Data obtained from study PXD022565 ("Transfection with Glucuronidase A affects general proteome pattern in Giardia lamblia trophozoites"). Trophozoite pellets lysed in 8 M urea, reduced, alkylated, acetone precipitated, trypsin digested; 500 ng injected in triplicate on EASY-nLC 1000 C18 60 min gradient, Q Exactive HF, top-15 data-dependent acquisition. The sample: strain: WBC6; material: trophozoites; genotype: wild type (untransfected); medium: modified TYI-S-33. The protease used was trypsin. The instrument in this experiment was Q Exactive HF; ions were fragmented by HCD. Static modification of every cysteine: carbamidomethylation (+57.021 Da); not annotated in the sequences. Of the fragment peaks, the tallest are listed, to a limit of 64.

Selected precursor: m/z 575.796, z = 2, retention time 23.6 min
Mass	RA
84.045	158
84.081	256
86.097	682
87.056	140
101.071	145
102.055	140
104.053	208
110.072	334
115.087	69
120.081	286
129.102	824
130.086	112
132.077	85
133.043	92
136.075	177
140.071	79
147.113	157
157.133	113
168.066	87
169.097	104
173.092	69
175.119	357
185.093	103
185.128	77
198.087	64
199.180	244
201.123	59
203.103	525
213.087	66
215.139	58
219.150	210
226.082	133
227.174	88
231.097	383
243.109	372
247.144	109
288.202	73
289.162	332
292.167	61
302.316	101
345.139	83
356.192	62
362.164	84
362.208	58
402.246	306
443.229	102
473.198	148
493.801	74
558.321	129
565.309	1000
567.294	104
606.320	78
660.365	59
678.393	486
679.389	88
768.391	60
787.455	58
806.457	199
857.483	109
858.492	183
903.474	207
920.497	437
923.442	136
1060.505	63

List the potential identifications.
- TENQIYLGGR 99%

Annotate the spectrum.
84.05 -> immonium E-H2O, 86.10 -> immonium L/I, 87.06 -> immonium N, 101.07 -> immonium Q, 102.06 -> immonium E, 136.08 -> immonium Y, 175.12 -> y1, 203.10 -> a2, 213.09 -> b2-H2O, 231.10 -> b2, 243.11 -> internal NQ, 289.16 -> y3, 345.14 -> b3, 356.19 -> internal NQI, 402.25 -> y4, 473.20 -> b4, 565.31 -> y5, 678.39 -> y6, 806.46 -> y7, 903.47 -> y8-NH3, 920.50 -> y8

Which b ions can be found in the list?
b2, b3 and b4.

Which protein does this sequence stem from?
Variant-specific surface protein (QR46_3179, A0A132NRV6), residues 304 to 313.

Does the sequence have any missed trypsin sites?
It has none.

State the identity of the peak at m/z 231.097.
m/z 231.097 represents b2, namely the first 2 residues (TE), charge 1+.